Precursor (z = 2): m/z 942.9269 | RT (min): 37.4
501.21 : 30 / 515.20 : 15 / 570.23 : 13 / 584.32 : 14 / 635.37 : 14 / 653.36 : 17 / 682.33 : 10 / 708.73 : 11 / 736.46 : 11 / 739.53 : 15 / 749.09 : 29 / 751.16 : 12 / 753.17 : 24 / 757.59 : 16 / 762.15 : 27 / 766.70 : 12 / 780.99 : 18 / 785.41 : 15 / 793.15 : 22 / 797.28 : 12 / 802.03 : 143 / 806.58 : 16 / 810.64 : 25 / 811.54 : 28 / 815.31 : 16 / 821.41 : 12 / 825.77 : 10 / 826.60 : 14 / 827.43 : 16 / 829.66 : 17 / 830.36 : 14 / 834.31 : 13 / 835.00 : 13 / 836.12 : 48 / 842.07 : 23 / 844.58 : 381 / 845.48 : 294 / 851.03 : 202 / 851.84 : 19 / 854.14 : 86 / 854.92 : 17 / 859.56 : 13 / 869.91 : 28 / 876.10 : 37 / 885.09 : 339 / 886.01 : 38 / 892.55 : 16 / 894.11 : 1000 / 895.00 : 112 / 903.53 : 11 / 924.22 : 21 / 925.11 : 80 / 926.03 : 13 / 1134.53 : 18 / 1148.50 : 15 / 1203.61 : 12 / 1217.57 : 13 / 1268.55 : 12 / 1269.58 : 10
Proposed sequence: SPAEAKS(ph)PAAVKS(ph)PGEAK
Posterior probability: 0.98
Modified residues: phosphorylation on S7 and phosphorylation on S13
Formula: C74H127N21O32P2
Monoisotopic mass: 1883.8431 Da
Mass error: -2.1 ppm
Backbone bonds with an ion: 3 of 17
Protein's organism: Mus musculus
Measured neutral mass: 1883.839 Da
Residues the ladder does not order: S1-P2, A3-S13, P14-A17
Fragment annotation: 501.21 y_5, 653.36 b_7-H3PO4, 802.03 y_16-H3PO4²⁺, 821.41 b_9-H3PO4, 842.07 y_16-H2O²⁺, 851.03 y_16²⁺, 869.91 b_17²⁺, 894.11 prec-H3PO4²⁺

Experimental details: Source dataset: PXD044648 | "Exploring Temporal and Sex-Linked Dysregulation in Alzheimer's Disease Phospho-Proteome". Sample species: Mus musculus. The sample: material: hippocampus; time: 9 months of age; extract: TiO2-enriched phosphopeptides. Digestion protease: trypsin. Acquisition details: instrument LTQ Orbitrap Elite, fragmentation CID. MS2 resolution: low (0.5 m/z tolerance).